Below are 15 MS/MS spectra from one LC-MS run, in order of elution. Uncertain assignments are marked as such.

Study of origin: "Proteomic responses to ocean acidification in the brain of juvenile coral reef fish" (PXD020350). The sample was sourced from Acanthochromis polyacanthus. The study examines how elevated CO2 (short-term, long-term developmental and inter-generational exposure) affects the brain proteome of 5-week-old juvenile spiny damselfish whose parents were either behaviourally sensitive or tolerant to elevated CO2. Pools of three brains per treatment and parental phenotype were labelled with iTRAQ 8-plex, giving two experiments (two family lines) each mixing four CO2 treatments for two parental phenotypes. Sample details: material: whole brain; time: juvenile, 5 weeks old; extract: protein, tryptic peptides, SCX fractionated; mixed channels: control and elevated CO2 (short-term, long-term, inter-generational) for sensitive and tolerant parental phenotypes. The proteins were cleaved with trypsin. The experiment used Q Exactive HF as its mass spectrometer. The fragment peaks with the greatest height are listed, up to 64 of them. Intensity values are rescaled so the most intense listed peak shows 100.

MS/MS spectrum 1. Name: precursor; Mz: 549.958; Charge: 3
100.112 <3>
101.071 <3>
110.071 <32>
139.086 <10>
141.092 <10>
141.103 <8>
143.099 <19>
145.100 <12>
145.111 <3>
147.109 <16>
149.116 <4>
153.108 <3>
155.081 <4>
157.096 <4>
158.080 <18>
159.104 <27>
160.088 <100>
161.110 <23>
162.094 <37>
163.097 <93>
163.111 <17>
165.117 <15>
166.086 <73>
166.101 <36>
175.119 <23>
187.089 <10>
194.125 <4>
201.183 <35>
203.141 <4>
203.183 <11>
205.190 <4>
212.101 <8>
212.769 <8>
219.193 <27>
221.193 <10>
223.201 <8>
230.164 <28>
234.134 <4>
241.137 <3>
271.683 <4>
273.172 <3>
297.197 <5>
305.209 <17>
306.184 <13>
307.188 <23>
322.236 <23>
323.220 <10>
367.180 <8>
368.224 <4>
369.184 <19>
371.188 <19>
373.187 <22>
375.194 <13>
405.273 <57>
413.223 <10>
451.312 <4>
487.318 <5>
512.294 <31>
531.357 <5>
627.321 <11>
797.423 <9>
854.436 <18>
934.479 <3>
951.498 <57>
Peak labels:
951.498: y9
110.071: imm H
512.294: y4
175.119: y1
854.436: y8
627.321: y5
413.223: y3
797.423: y7
934.479: y9-17
Shortlist:
1. (itraq8)-M(ox)LMPGGIDVHTR isolated at M+1: 80%
2. (itraq8)-MLM(ox)PGGIDVHTR isolated at M+1: 20%
The fragments leave the site open.

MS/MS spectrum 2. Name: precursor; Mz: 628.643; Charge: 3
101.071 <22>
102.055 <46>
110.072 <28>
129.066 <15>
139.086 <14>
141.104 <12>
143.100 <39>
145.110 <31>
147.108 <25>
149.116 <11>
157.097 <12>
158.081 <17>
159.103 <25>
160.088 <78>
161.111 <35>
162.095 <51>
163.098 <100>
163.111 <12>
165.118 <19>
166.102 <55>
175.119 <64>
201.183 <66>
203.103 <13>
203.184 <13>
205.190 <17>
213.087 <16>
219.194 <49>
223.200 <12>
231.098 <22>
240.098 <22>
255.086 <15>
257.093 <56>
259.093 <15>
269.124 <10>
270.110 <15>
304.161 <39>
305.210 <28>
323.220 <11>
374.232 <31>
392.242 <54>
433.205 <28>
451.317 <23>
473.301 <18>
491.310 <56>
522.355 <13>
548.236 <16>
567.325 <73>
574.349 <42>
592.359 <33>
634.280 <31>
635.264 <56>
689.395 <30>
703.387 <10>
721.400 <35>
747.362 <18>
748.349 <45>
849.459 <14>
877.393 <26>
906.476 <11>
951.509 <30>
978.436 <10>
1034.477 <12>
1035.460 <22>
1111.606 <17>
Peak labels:
175.119: y1
635.264: y5
491.310: b2
392.242: b1
102.055: imm E
748.349: y6
574.349: b3-18
304.161: y2
721.400: b4
592.359: b3
433.205: y3
305.210: cleaved tag
877.393: y7
1035.460: y9
101.071: imm Q
473.301: b2-18
548.236: y4
849.459: b5
906.476: b6
978.436: y8
703.387: b4-18
Shortlist:
1. (itraq8)-SVTEQGTELSN(deam)EER: 98%
PTMs: an iTRAQ 8-plex tag on the N-terminus and deamidation on N11
Molecular formula: C69[13C]7H126N21[15N]O33
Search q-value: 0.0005

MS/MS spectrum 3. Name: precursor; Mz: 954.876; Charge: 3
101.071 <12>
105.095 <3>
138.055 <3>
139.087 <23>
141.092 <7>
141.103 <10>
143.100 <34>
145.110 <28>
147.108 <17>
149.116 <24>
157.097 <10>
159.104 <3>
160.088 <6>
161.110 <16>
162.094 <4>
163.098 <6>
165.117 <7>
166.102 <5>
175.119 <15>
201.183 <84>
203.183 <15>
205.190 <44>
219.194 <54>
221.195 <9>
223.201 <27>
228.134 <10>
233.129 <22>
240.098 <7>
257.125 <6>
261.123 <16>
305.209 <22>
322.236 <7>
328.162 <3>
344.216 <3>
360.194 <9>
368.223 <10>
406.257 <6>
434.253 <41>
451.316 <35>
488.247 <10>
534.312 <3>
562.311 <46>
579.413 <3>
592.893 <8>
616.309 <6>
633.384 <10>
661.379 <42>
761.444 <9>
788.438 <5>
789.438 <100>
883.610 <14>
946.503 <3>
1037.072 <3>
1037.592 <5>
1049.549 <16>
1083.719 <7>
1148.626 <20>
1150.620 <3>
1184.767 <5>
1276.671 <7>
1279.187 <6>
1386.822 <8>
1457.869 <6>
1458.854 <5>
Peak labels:
789.438: b4
562.311: b2
661.379: b3
434.253: b1
451.316: y1
305.209: cleaved tag
1148.626: b7
1049.549: b6
883.610: y2
101.071: imm Q
488.247: internal-VQPY
633.384: a3
761.444: a4
1386.822: y7
592.893: y5^2
1276.671: b8
1083.719: y4
616.309: internal-PYVQQ
406.257: a1
1457.869: y8
1184.767: y5
1037.072: y13^2
534.312: a2
328.162: internal-QQA
Shortlist:
1. (itraq8)-EQVQPYVQQASDTTVK(itraq8)K(itraq8) isolated at M+1: 98%
PTMs: an iTRAQ 8-plex tag on the N-terminus, an iTRAQ 8-plex tag on K16 and an iTRAQ 8-plex tag on K17
Molecular formula: C105[13C]21H209N32[15N]3O39
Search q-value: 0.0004

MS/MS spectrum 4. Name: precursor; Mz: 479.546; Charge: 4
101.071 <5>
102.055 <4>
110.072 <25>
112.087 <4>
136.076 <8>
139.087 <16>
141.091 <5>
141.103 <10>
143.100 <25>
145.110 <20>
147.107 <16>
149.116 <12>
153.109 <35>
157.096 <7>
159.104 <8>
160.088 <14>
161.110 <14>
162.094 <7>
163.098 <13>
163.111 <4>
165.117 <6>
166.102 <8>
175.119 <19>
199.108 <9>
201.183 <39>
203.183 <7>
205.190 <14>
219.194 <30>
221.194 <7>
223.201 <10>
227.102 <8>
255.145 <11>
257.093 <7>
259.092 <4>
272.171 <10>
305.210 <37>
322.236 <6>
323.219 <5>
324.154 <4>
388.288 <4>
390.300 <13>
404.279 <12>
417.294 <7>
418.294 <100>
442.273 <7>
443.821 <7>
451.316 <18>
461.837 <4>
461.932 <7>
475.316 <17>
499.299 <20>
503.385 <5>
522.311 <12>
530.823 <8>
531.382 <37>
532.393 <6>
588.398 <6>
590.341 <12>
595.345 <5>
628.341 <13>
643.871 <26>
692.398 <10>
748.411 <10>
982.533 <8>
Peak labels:
418.294: b1
531.382: b2
305.210: cleaved tag
643.871: y9^2
499.299: y5
175.119: y1
390.300: a1
628.341: y6
522.311: y7-17^2
255.145: y2-17
272.171: y2
748.411: internal-EK(itraq8)EG
692.398: y10^2
530.823: y7^2
461.932: y10^3
442.273: y4
595.345: y8^2
503.385: a2
102.055: imm E
112.087: imm R-17
324.154: internal-PPE
Shortlist:
1. (itraq8)-ILPPEK(itraq8)EGGLPR isolated at M+1: 99%
PTMs: an iTRAQ 8-plex tag on the N-terminus and an iTRAQ 8-plex tag on K6
Molecular formula: C73[13C]14H148N22[15N]2O23
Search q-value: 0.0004

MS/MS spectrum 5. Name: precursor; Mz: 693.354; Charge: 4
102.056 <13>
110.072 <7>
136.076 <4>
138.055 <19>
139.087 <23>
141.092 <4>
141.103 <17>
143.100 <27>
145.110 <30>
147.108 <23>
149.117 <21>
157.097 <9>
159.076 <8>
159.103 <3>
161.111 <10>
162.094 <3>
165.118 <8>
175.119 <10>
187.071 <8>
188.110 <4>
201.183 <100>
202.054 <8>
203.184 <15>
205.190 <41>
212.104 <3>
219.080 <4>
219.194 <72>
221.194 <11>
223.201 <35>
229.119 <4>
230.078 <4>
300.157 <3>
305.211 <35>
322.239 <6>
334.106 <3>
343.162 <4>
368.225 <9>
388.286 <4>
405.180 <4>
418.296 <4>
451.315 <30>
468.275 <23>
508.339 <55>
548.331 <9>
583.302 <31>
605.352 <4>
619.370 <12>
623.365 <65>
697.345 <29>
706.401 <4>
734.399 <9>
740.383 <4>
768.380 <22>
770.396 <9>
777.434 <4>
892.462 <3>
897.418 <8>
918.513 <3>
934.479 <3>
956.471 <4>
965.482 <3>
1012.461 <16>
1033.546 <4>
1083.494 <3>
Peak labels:
623.365: y3
508.339: y2
305.211: cleaved tag
583.302: b2
451.315: y1
697.345: b3
468.275: b1
768.380: b4
1012.461: b6
102.056: imm E
619.370: internal-DAK(itraq8)
734.399: internal-DAK(itraq8)D
770.396: y4
897.418: b5
706.401: y4-64
605.352: y3-18
740.383: a4
777.434: y5-64
956.471: y6
136.076: imm Y
300.157: internal-DAL
334.106: internal-DAM(ox)
1083.494: b7
892.462: y6-64
965.482: b12^2
Shortlist:
1. (itraq8)-YDNAEDAK(itraq8)DALDAM(ox)N(deam)GK(itraq8): 99%
PTMs: an iTRAQ 8-plex tag on the N-terminus, an iTRAQ 8-plex tag on K8, oxidation on M14, deamidation on N15 and an iTRAQ 8-plex tag on K17
Molecular formula: C96[13C]21H188N29[15N]3O42S
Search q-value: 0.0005

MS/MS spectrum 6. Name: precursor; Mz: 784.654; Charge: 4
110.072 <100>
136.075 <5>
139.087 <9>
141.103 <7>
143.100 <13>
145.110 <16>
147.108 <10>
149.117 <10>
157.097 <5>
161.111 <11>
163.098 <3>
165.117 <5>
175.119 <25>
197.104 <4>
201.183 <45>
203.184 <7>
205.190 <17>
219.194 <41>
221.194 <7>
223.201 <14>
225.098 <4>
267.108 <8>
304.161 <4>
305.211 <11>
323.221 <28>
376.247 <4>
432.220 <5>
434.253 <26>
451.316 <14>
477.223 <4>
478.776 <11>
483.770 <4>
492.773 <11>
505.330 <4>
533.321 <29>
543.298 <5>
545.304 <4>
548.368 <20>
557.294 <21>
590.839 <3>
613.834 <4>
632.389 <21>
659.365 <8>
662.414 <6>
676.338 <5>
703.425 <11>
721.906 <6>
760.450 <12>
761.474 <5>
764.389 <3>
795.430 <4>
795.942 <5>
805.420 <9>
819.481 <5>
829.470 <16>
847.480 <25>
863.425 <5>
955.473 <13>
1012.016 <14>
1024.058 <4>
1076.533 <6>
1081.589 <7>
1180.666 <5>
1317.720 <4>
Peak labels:
110.072: imm H
533.321: b2
434.253: b1
175.119: y1
847.480: b6
632.389: b3
557.294: b8^2
829.470: b6-18
760.450: b5
305.211: cleaved tag
703.425: b4
492.773: b7^2
267.108: internal-HE
136.075: imm Y
819.481: a6
505.330: a2
613.834: b9^2
197.104: internal-SH-28
483.770: b7-18^2
225.098: internal-SH
Shortlist:
1. (itraq8)-EVVAGSHELGQDYEHVTMLQERFR isolated at M+1: 85%
PTMs: an iTRAQ 8-plex tag on the N-terminus
Molecular formula: C129[13C]7H212N39[15N]O43S
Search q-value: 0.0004

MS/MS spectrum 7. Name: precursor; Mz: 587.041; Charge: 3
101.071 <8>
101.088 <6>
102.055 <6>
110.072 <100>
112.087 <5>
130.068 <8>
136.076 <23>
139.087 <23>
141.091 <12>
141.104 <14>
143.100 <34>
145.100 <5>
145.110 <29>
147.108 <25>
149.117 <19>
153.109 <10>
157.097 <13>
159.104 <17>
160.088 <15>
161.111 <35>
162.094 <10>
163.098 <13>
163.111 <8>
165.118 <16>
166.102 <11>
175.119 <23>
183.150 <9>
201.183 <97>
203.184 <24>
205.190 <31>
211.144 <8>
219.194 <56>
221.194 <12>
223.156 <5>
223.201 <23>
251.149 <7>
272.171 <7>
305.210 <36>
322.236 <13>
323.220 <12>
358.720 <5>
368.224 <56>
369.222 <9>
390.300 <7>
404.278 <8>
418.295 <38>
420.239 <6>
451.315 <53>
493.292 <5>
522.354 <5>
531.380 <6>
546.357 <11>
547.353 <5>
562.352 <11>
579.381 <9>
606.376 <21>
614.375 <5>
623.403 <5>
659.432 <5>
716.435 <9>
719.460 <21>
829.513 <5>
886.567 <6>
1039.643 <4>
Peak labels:
110.072: imm H
451.315: y1
305.210: cleaved tag
606.376: b3
719.460: b4
562.352: y2-17
579.381: y2
716.435: y3
101.071: imm Q
493.292: b2
358.720: y3^2
829.513: y4
1039.643: y6
Shortlist:
1. (itraq8)-STLIPILHQK(itraq8) isolated at M+1: 99%
PTMs: an iTRAQ 8-plex tag on the N-terminus and an iTRAQ 8-plex tag on K10
Molecular formula: C67[13C]14H140N20[15N]2O20
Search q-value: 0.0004

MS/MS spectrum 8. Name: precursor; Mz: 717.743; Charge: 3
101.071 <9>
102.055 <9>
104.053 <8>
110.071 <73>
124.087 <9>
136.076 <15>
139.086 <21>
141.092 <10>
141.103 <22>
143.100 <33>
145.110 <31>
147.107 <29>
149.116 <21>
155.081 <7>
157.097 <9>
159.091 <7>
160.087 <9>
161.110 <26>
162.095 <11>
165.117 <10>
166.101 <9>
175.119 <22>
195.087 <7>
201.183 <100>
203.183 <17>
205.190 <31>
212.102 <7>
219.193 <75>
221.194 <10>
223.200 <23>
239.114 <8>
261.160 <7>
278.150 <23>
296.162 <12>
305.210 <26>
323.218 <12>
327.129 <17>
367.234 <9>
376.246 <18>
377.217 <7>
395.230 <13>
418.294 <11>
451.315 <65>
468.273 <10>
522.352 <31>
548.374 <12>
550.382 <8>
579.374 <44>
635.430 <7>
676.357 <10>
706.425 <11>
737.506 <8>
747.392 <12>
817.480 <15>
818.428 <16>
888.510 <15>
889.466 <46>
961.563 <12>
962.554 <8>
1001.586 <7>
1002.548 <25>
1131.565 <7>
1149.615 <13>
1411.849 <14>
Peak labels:
110.071: imm H
451.315: y1
889.466: b7
579.374: y3
522.352: y2
305.210: cleaved tag
1002.548: b8
376.246: b1
818.428: b6
888.510: y6
817.480: y5
1149.615: b9
747.392: b5
676.357: b4
102.055: imm E
Shortlist:
1. (itraq8)-AGNEAAALFLATHGAK(itraq8) isolated at M+1: 99%
PTMs: an iTRAQ 8-plex tag on the N-terminus and an iTRAQ 8-plex tag on K16
Molecular formula: C82[13C]14H156N26[15N]2O27
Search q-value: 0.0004

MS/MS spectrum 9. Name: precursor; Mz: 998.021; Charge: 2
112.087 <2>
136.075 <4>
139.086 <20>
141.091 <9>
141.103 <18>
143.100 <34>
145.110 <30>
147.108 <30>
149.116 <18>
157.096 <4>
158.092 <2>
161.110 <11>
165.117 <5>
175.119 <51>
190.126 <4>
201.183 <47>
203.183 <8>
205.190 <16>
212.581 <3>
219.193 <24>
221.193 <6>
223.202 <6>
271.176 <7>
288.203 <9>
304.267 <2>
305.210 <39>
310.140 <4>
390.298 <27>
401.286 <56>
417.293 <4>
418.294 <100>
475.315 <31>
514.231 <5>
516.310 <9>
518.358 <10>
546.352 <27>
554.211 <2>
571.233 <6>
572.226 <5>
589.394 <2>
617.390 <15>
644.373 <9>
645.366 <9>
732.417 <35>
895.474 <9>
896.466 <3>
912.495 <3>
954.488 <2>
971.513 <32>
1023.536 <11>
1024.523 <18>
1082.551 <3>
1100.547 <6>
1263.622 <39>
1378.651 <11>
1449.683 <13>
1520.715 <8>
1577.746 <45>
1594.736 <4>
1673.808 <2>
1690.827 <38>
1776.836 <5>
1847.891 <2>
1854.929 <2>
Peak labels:
418.294: b1
401.286: y3
175.119: y1
1577.746: y14
1263.622: y10
305.210: cleaved tag
1690.827: b13-17
732.417: b5
971.513: y8
475.315: b2
390.298: a1
546.352: b3
1024.523: b7
617.390: b4
1449.683: y12
1378.651: y11
518.358: a3
895.474: b6
516.310: y4
288.203: y2
644.373: y5
1520.715: y13
271.176: y2-17
1100.547: y9
571.233: internal-PTEQD
1594.736: b12
136.075: imm Y
1082.551: y9-18
954.488: y8-17
158.092: y1-17
112.087: imm R-17
589.394: a4
Shortlist:
1. (itraq8)-IGAADYQ(deam)PTEQDILR: 99%
PTMs: an iTRAQ 8-plex tag on the N-terminus and deamidation on Q7
Molecular formula: C80[13C]7H139N22[15N]O30

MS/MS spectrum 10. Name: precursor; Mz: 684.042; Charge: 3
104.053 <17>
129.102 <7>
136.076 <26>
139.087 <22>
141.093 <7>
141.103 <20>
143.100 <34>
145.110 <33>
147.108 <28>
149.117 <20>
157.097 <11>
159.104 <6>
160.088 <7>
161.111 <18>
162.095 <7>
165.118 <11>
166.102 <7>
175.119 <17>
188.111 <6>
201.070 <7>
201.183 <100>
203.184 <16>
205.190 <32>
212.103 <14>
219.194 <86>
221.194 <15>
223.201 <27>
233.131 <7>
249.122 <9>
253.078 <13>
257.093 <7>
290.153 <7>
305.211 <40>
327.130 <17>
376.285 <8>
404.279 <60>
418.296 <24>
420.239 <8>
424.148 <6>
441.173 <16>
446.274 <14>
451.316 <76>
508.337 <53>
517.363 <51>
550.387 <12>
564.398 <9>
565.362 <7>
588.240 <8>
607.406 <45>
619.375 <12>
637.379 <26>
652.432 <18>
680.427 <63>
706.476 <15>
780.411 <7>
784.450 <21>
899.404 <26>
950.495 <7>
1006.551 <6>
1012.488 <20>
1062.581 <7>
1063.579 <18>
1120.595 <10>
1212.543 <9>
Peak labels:
451.316: y1
607.406: y3
305.211: cleaved tag
899.404: b6
1012.488: b7
104.053: imm M
706.476: y4
550.387: y2
1212.543: b9-18
Shortlist:
1. (itraq8)-SM(ox)STDGLMSLVGVK(itraq8) isolated at M+1: 80%

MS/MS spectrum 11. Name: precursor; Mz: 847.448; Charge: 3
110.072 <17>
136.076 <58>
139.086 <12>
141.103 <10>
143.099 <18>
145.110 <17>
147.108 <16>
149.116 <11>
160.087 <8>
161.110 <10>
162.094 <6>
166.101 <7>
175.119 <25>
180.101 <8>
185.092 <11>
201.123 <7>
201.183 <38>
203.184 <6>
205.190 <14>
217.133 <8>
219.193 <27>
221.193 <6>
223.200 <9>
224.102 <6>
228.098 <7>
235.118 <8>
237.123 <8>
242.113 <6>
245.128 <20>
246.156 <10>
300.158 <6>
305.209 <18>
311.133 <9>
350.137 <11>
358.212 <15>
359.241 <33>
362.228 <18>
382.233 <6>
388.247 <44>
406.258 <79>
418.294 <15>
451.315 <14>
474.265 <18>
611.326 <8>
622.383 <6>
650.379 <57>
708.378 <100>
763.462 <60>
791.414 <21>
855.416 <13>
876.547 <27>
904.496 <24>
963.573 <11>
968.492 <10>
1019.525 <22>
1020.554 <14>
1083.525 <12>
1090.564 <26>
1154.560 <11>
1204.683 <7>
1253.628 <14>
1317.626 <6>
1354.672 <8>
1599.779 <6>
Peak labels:
708.378: y6
406.258: b1
763.462: b4
136.076: imm Y
650.379: b3
359.241: y3
876.547: b5
1090.564: y10-64
175.119: y1
904.496: y8-64
1019.525: y9-64
791.414: y7-64
245.128: internal-PF
474.265: y4
110.072: imm H
358.212: internal-PFL
1253.628: y11-64
855.416: y7
1083.525: y9
1154.560: y10
963.573: b6
350.137: internal-YAD
246.156: y2
968.492: y8
1354.672: y12-64
217.133: internal-PF-28
611.326: y5
235.118: internal-PH
1204.683: b9-18
201.123: internal-LS
622.383: a3
1599.779: y15-64
1317.626: y11
Shortlist:
1. (itraq8)-TPFLLSGTTYADLM(ox)PHDLAR isolated at M+1: 99%
PTMs: an iTRAQ 8-plex tag on the N-terminus and oxidation on M14
Molecular formula: C107[13C]7H179N28[15N]O34S
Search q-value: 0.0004

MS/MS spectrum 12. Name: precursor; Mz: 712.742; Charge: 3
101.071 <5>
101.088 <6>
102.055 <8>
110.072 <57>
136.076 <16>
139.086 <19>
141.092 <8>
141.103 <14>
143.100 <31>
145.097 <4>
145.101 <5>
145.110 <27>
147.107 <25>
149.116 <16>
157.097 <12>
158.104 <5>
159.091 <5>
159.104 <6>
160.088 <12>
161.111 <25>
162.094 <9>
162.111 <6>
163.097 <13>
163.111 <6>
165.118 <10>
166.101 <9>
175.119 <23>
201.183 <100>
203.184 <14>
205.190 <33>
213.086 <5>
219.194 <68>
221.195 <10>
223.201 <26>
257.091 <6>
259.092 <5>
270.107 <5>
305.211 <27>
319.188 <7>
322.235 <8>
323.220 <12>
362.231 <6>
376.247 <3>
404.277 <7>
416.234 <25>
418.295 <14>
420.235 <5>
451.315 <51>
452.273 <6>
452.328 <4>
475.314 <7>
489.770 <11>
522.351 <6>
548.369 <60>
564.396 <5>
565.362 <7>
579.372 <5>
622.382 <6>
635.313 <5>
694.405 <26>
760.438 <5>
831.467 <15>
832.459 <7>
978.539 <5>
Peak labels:
548.369: y2
110.072: imm H
451.315: y1
305.211: cleaved tag
694.405: b3
416.234: b4^2
831.467: b4
489.770: b5^2
102.055: imm E
565.362: b2
452.273: b1
978.539: b5
760.438: y4
270.107: internal-GPD
Shortlist:
1. (itraq8)-FLEHFILNGPDPK(itraq8) isolated at M+1: 80%
2. (itraq8)-FLEHFILN(deam)GPDPK(itraq8): 15%
The extra dalton could be deamidation or an isotope peak.

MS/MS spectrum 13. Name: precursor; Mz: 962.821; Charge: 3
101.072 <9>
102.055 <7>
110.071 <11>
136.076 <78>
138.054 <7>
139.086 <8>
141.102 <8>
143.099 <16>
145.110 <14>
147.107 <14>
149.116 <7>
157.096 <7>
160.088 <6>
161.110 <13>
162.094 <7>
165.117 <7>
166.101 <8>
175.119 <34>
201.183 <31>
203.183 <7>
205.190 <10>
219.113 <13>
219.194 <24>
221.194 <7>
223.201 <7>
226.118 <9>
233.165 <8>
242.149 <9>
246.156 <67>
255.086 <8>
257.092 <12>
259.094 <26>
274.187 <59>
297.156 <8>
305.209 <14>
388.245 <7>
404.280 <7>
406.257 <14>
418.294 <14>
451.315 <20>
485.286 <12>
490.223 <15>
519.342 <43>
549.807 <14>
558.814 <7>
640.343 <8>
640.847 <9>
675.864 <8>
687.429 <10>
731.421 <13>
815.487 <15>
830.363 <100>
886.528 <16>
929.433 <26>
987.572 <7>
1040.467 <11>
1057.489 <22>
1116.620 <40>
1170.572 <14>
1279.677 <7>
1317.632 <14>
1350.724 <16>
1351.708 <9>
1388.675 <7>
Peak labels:
830.363: y7
136.076: imm Y
246.156: y2
519.342: b2
1116.620: b8
175.119: y1
929.433: y8
1057.489: y9
886.528: b6
1350.724: b10
815.487: b5
490.223: y4
305.209: cleaved tag
406.257: b1
1170.572: y10
1317.632: y11
219.113: internal-AF
1040.467: y9-17
687.429: b4
101.072: imm Q
242.149: internal-IQ
226.118: internal-PQ
297.156: internal-PAQ
1388.675: y12
102.055: imm E
987.572: b7
1279.677: b9
Shortlist:
1. (itraq8)-TLPAQATEYAFAFIQVPQDEDAR isolated at M+1: 99%
PTMs: an iTRAQ 8-plex tag on the N-terminus
Molecular formula: C123[13C]7H197N32[15N]O41
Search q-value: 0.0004

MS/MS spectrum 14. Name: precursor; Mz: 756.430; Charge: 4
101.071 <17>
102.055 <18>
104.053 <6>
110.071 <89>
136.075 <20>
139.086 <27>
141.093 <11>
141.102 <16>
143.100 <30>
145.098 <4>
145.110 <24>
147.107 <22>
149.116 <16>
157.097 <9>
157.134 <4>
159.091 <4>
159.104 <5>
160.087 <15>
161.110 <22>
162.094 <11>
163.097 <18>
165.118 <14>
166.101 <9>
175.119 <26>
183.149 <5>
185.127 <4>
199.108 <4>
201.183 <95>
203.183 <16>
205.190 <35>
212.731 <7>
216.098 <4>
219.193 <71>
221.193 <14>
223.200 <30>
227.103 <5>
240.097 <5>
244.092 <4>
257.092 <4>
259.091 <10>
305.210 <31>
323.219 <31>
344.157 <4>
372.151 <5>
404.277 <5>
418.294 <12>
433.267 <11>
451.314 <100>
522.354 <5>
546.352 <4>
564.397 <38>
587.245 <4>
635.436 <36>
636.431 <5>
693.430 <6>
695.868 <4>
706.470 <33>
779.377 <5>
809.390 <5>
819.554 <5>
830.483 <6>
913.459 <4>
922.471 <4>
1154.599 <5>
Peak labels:
451.314: y1
110.071: imm H
564.397: y2
635.436: y3
706.470: y4
305.210: cleaved tag
102.055: imm E
101.071: imm Q
1154.599: b7
819.554: y5
372.151: internal-QQD
695.868: b9^2
913.459: b5
Shortlist:
1. (itraq8)-FENAFLQHVLSQQQDLLAAIK(itraq8) isolated at M+1: 85%
PTMs: an iTRAQ 8-plex tag on the N-terminus and an iTRAQ 8-plex tag on K21
Molecular formula: C124[13C]14H221N35[15N]2O38
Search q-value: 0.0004

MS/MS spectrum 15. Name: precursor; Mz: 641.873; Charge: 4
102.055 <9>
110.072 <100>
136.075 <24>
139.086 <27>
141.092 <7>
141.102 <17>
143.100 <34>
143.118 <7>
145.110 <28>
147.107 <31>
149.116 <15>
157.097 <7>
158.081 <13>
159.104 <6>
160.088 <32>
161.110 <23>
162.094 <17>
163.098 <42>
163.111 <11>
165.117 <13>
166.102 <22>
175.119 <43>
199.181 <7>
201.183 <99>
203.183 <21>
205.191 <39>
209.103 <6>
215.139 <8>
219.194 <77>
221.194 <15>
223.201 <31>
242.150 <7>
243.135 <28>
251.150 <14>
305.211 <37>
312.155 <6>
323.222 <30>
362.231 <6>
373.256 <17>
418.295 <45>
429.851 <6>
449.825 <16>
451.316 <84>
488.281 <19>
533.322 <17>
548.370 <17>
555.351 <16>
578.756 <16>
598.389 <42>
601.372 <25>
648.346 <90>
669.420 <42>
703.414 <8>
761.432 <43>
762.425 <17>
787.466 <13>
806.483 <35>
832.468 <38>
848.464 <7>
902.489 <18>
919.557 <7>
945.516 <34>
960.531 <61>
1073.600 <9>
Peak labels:
110.072: imm H
648.346: b3
451.316: y1
960.531: b7
418.295: b1
761.432: b4
598.389: y2
669.420: y3
832.468: b5
305.211: cleaved tag
806.483: y4
533.322: b2
102.055: imm E
1073.600: b8
242.150: internal-AGL
919.557: y5
Shortlist:
1. (itraq8)-IDDLAAGLLELSELHAFK(itraq8) isolated at M+1: 99%
PTMs: an iTRAQ 8-plex tag on the N-terminus and an iTRAQ 8-plex tag on K18
Molecular formula: C103[13C]14H191N27[15N]2O34
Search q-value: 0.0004